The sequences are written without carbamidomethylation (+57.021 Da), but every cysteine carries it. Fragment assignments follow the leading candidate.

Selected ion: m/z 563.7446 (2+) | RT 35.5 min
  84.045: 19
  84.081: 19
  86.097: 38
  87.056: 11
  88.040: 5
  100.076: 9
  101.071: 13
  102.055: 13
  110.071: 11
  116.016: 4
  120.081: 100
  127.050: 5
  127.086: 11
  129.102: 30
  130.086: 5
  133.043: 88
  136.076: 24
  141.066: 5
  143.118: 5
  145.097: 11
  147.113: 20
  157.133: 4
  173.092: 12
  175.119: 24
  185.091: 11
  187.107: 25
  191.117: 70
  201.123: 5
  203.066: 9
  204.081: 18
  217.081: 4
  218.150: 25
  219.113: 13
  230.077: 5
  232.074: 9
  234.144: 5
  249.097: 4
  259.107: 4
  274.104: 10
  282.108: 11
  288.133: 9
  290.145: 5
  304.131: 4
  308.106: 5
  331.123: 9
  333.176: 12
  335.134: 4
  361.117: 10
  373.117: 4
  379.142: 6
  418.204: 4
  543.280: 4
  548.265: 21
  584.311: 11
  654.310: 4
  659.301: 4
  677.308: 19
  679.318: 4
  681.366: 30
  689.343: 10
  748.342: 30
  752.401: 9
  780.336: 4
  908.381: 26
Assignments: {"147.113": "y1+", "218.150": "y2+", "333.176": "y3+", "548.265": "y5+", "677.308": "y6+", "748.342": "y7+", "908.381": "y8+", "219.113": "b2+", "379.142": "b3+", "129.102": "y1-H2O+", "130.086": "y1-NH3+", "201.123": "y2-NH3+", "659.301": "y6-H2O+", "191.117": "a2+", "331.123": "int. SQD", "361.117": "int. CAE", "84.045": "Imm-E-H2O", "84.081": "Imm-K-NH3", "88.040": "Imm-D", "101.071": "Imm-Q", "102.055": "Imm-E", "120.081": "Imm-F", "133.043": "Imm-C(cam)"}
Possible peptides:
* AFCAESQDAK	0.99
Modified residues: only the fixed ones; Matched intensity: 58%; Backbone bonds with an ion: 7 of 9; Protein: S-arrestin (saga, Q6NUV2); Residues whose order the peaks leave open: A1-F2, S6-Q7
Another precursor seems to contribute: DPCAPPSQPR (2+), giving y1+ 175.119, b3+ 373.117, y5+ 584.311, y6+ 681.366, y7+ 752.401

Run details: The sample analysed here came from Danio rerio. Recorded for this sample: material: whole larvae; time: 6 days post fertilization. Protein digestion was performed with trypsin. Mass spectrometer used: Q Exactive.